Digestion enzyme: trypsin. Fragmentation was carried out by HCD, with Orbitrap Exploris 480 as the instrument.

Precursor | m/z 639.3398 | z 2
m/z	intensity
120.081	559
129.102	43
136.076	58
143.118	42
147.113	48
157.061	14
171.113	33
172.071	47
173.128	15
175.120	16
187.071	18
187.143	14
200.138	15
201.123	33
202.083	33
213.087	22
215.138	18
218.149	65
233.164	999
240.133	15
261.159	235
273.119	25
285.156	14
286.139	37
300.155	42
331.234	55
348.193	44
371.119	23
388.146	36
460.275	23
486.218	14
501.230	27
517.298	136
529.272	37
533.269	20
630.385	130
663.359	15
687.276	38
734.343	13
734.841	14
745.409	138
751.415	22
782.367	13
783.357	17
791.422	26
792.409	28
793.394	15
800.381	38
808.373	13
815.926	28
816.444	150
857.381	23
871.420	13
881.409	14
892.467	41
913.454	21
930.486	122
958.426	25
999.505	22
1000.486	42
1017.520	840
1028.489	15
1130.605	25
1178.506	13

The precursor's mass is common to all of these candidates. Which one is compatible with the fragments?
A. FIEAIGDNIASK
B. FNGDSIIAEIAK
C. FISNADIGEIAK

Choice C, FISNADIGEIAK.

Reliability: secure
Ions assigned: {"y1 +K": 147.113, "y2 +A": 218.149, "y3 +I": 331.234, "y4 +E": 460.275, "y5 +G": 517.298, "y6 +I": 630.385, "y7 +D": 745.409, "y8 +A": 816.444, "y9 +N": 930.486, "y10 +S": 1017.520, "y11 +I": 1130.605, "b2 +FI": 261.159, "b3 +S": 348.193, "b5 +NA": 533.269, "y1-H2O": 129.102, "y2-H2O": 200.138, "y2-NH3": 201.123, "y9-NH3": 913.454, "y10-H2O": 999.505, "y10-NH3": 1000.486, "a2": 233.164, "internal IG-CO": 143.118, "internal IG": 171.113, "internal AD": 187.071, "internal SN": 202.083, "internal SNA": 273.119, "internal DIG": 286.139, "internal ADI": 300.155, "internal SNAD": 388.146, "imm(F)": 120.081}